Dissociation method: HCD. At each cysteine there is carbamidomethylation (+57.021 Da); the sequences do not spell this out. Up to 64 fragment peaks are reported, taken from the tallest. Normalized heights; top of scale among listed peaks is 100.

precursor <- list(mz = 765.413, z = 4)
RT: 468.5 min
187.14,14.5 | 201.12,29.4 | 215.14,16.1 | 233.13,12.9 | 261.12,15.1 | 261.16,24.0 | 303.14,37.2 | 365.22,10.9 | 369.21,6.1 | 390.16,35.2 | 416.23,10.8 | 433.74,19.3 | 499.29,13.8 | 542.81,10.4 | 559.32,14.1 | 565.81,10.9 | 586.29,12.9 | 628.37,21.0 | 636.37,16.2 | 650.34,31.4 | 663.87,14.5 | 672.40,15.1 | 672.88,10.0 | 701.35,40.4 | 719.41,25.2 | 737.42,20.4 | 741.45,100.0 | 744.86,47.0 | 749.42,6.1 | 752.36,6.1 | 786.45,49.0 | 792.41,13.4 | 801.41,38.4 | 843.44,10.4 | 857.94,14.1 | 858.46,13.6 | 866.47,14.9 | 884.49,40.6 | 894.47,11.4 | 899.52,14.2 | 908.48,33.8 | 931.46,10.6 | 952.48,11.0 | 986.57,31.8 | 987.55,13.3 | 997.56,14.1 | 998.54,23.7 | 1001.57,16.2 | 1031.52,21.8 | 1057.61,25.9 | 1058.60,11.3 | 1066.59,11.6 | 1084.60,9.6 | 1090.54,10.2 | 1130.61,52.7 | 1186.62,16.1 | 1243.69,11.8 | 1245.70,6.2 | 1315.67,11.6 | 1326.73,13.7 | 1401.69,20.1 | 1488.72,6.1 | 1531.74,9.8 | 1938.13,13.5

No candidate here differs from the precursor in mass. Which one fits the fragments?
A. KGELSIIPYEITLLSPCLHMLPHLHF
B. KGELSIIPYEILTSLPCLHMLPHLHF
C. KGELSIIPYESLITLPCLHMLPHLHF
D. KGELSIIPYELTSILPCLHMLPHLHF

Which one? A, KGELSIIPYEITLLSPCLHMLPHLHF. The counts of b and y ions that match are 19 for A, 15 for B, 12 for C and 16 for D.

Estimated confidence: firm, 99%
What each peak is: internal IT-CO (187.14); internal LS (201.12); internal IT (215.14); internal PY-CO (233.13); internal PY (261.12); y2 (303.14); internal PYE (390.16); y3 (416.23); b10^2 (565.81); b6 (628.37); y5 (650.34); b12-H2O^2 (663.87); b12^2 (672.88); y11^2 (701.35); b7 (741.45); y12^2 (744.86); internal PCLHML (752.36); y13-H2O^2 (792.41); y13^2 (801.41); y14^2 (857.94); y7 (894.47); y15^2 (908.48); b9 (1001.57); y8 (1031.52); b10 (1130.61); b11 (1243.69); b12-H2O (1326.73); y11 (1401.69); y12 (1488.72)